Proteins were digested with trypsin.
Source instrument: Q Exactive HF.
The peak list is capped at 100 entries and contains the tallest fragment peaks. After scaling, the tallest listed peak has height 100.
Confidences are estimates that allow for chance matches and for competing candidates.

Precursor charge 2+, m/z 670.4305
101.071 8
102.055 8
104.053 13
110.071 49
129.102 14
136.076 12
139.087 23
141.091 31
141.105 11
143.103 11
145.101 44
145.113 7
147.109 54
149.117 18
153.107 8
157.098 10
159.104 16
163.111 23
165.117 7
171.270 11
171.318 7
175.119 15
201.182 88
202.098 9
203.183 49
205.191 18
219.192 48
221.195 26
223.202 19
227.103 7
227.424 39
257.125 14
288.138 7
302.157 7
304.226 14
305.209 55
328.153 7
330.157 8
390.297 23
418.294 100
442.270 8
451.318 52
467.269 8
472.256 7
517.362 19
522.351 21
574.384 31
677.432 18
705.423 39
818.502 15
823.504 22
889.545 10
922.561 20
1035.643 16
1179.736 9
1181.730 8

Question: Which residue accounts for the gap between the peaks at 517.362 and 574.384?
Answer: Peak-to-peak difference 57.022; matches glycine (G), residue mass 57.021.

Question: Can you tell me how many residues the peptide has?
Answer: It contains 7 residues.

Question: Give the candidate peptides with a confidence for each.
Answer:
  [+304.2054]-IVGMIAK[+304.2054]	near certain

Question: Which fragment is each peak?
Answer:
y_1	451.32
y_2	522.35
y_5	823.50
y_6	922.56
b_1	418.29
b_2	517.36
b_3	574.38
b_4	705.42
b_5	818.50
b_6	889.55
a_1	390.30
a_4	677.43
internal-VGM	288.14
imm M	104.05
intact tag	305.21

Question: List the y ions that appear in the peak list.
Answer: y1, y2, y5 and y6.

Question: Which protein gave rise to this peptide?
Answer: AP-3 complex subunit beta (AP3B1, A0A452F703), residues 66 to 72.